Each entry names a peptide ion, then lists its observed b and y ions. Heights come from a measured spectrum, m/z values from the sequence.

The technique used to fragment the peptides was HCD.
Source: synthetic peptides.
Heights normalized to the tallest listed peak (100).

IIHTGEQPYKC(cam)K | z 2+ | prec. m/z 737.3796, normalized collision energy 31
<pre>
- 147.113	3.0 y1+
- 227.175	3.0 b2+
- 307.143	37.0 y2+
- 364.234	36.0 b3+
- 435.238	10.0 y3+
- 465.282	9.0 b4+
- 522.303	2.0 b5+
- 555.766	3.0 y9++
- 598.302	2.0 y4+
- 624.296	100.0 y10++
- 651.346	5.0 b6+
- 664.327	4.0 b11++
- 680.838	12.0 y11++
- 695.354	27.0 y5+
- 779.405	15.0 b7+
- 823.413	4.0 y6+
- 952.456	3.0 y7+
- 1009.477	23.0 y8+
- 1039.521	5.0 b9+
- 1110.525	36.0 y9+
- 1167.616	6.0 b10+
- 1247.584	15.0 y10+
</pre>

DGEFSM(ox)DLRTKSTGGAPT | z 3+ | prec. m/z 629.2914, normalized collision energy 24
<pre>
- 120.066	1.0 y1+
- 173.056	17.0 b2+
- 217.118	100.0 y2+
- 288.155	2.0 y3+
- 302.098	42.0 b3+
- 449.167	8.0 b4+
- 488.265	2.0 y10++
- 536.199	3.0 b5+
- 544.807	8.0 y11++
- 675.838	10.0 y13++
- 719.354	48.0 y14++
- 742.838	1.0 b13++
- 792.888	82.0 y15++
- 798.261	2.0 b7+
- 799.859	4.0 b15++
- 835.378	70.0 b16++
- 857.409	12.0 y16++
- 885.920	2.0 y17++
- 911.345	2.0 b8+
- 1067.446	5.0 b9+
- 1168.494	3.0 b10+
</pre>

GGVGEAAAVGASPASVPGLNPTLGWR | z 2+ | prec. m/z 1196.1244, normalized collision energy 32
<pre>
- 175.119	5.0 y1+
- 214.119	4.0 b3+
- 271.140	3.0 b4+
- 361.198	2.0 y2+
- 400.183	7.0 b5+
- 418.220	11.0 y3+
- 471.220	4.0 b6+
- 531.304	3.0 y4+
- 542.257	10.0 b7+
- 613.294	23.0 b8+
- 632.352	1.0 y5+
- 684.375	4.0 y13++
- 712.362	11.0 b9+
- 729.404	21.0 y6+
- 769.384	4.0 b10+
- 840.421	6.0 b11+
- 843.447	12.0 y7+
- 927.453	5.0 b12+
- 1013.553	3.0 y9+
- 1110.605	100.0 y10+
- 1209.674	11.0 y11+
- 1281.643	2.0 b16+
- 1296.706	10.0 y12+
- 1367.743	4.0 y13+
- 1464.796	68.0 y14+
- 1551.828	32.0 y15+
- 1622.865	11.0 y16+
- 1662.845	2.0 b20+
- 1679.886	59.0 y17+
- 1778.955	21.0 y18+
- 1849.992	10.0 y19+
- 1921.029	4.0 y20+
</pre>

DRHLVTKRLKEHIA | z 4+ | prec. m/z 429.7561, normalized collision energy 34
<pre>
- 203.139	11.0 y2+
- 205.101	11.0 b3++
- 261.643	9.0 b4++
- 272.135	16.0 b2+
- 311.177	3.0 b5++
- 336.202	1.0 b8+++
- 340.198	3.0 y3+
- 409.194	55.0 b3+
- 425.748	3.0 b7++
- 459.609	1.0 b11+++
- 482.296	2.0 y12+++
- 497.811	3.0 y8++
- 505.295	100.0 b12+++
- 522.278	22.0 b4+
- 548.335	19.0 y9++
- 597.870	11.0 y10++
- 621.347	2.0 b5+
- 624.388	3.0 b10++
- 688.910	2.0 b11++
- 757.439	2.0 b12++
</pre>

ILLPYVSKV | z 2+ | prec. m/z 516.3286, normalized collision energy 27
<pre>
- 227.175	94.0 b2+
- 246.181	2.0 y2+
- 333.213	6.0 y3+
- 340.259	15.0 b3+
- 346.703	20.0 y6++
- 403.245	24.0 y7++
- 432.282	4.0 y4+
- 595.345	4.0 y5+
- 692.398	100.0 y6+
- 805.482	54.0 y7+
- 918.566	10.0 y8+
</pre>

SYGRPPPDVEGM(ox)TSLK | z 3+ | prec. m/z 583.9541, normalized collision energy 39
<pre>
- 147.113	25.0 y1+
- 232.616	2.0 b4++
- 251.103	13.0 b2+
- 260.197	15.0 y2+
- 281.143	18.0 b5++
- 308.124	2.0 b3+
- 329.669	14.0 b6++
- 347.229	20.0 y3+
- 378.195	2.0 b7++
- 448.277	13.0 y4+
- 464.225	51.0 b4+
- 561.278	9.0 b5+
- 595.292	5.0 y11++
- 652.333	22.0 y6+
- 750.380	4.0 y14++
- 781.376	15.0 y7+
- 870.410	100.0 b8+
- 880.444	4.0 y8+
- 969.479	5.0 b9+
- 995.471	2.0 y9+
- 1092.524	4.0 y10+
</pre>

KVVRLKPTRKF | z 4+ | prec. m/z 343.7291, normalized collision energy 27
<pre>
- 166.086	4.5 y1+
- 298.716	3.4 b5++
- 324.695	19.1 y5++
- 360.245	6.7 b9+++
- 382.249	23.6 y9+++
- 415.271	100.0 y10+++
- 450.282	2.2 y3+
- 523.335	3.4 y8++
- 539.864	7.9 b9++
- 551.330	6.7 y4+
- 572.869	11.2 y9++
- 596.424	13.5 b5+
- 648.383	22.5 y5+
</pre>

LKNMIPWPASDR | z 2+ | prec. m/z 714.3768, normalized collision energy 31
<pre>
- 175.119	7.0 y1+
- 242.186	7.0 b2+
- 356.229	5.0 b3+
- 487.270	9.0 b4+
- 545.268	8.0 y5+
- 600.354	11.0 b5+
- 657.835	2.0 y11++
- 731.347	2.0 y6+
- 828.400	100.0 y7+
- 941.484	11.0 y8+
- 1072.524	6.0 y9+
- 1186.567	18.0 y10+
</pre>

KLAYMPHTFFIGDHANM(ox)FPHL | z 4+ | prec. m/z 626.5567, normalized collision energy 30
<pre>
- 132.102	41.0 y1+
- 157.115	7.7 b3++
- 242.186	15.4 b2+
- 269.161	53.9 y2+
- 366.214	100.0 y3+
- 421.223	30.8 b7++
- 471.747	18.0 b8++
- 476.287	7.7 b4+
- 513.282	20.5 y4+
- 553.610	23.1 b14+++
- 600.616	12.8 y15+++
- 607.327	15.4 b5+
- 615.303	28.2 b16+++
- 618.815	25.6 b10++
- 632.966	33.3 y16+++
- 634.298	10.3 y11++
- 664.315	23.1 b17+++
- 676.647	10.3 y17+++
- 707.832	15.4 y12++
- 731.001	23.1 y18+++
- 754.680	82.1 y19+++
- 761.382	23.1 b13++
- 774.360	25.6 y6+
- 781.366	20.5 y13++
- 792.375	38.5 y20+++
- 831.890	23.1 y14++
- 845.397	12.8 y7+
- 948.946	41.0 y16++
</pre>

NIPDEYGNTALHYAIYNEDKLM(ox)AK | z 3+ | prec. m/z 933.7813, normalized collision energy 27
<pre>
- 147.113	8.7 y1+
- 218.150	8.7 y2+
- 228.134	52.2 b2+
- 365.185	8.7 y3+
- 478.269	8.7 y4+
- 564.274	8.7 y9++
- 606.364	13.0 y5+
- 721.391	8.7 y6+
- 850.434	8.7 y7+
- 898.456	8.7 y15++
- 948.980	8.7 y16++
- 964.477	13.0 y8+
- 1006.001	8.7 y17++
- 1034.512	26.1 y18++
- 1116.044	21.7 y19++
- 1127.540	17.4 y9+
- 1180.565	21.7 y20++
- 1238.078	8.7 y21++
- 1240.624	8.7 y10+
- 1286.605	100.0 y22++
- 1311.661	8.7 y11+
- 1611.784	4.3 y13+
</pre>

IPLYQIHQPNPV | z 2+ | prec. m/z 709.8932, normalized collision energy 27
<pre>
- 211.144	20.0 b2+
- 215.139	100.0 y2+
- 324.228	7.0 b3+
- 329.182	4.0 y3+
- 426.235	22.0 y4+
- 497.279	8.0 b8++
- 554.293	6.0 y5+
- 602.827	28.0 b10++
- 615.350	7.0 b5+
- 651.354	14.0 b11++
- 653.351	41.0 y11++
- 691.352	9.0 y6+
- 728.434	6.0 b6+
- 865.493	7.0 b7+
- 932.495	5.0 y8+
- 993.552	26.0 b8+
- 1095.558	8.0 y9+
- 1204.647	19.0 b10+
</pre>

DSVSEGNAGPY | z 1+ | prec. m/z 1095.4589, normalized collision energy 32
<pre>
- 182.081	1.0 y1+
- 203.066	5.0 b2+
- 279.134	100.0 y2+
- 302.135	8.0 b3+
- 336.155	33.0 y3+
- 389.167	7.0 b4+
- 407.193	6.0 y4+
- 518.209	3.0 b5+
- 521.235	3.0 y5+
- 575.231	5.0 b6+
- 578.257	4.0 y6+
- 689.274	6.0 b7+
- 760.311	23.0 b8+
- 794.332	1.0 y8+
- 817.332	2.0 b9+
</pre>

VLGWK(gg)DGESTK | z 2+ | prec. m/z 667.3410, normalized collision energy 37
<pre>
- 147.113	29.0 y1+
- 213.160	34.0 b2+
- 248.160	20.0 y2+
- 270.181	13.0 b3+
- 335.193	31.0 y3+
- 464.235	12.0 y4+
- 521.257	77.0 y5+
- 532.754	11.0 y8++
- 561.265	9.0 y9++
- 636.284	100.0 y6+
- 878.421	87.0 y7+
- 1064.501	26.0 y8+
- 1121.522	76.0 y9+
- 1234.606	6.0 y10+
</pre>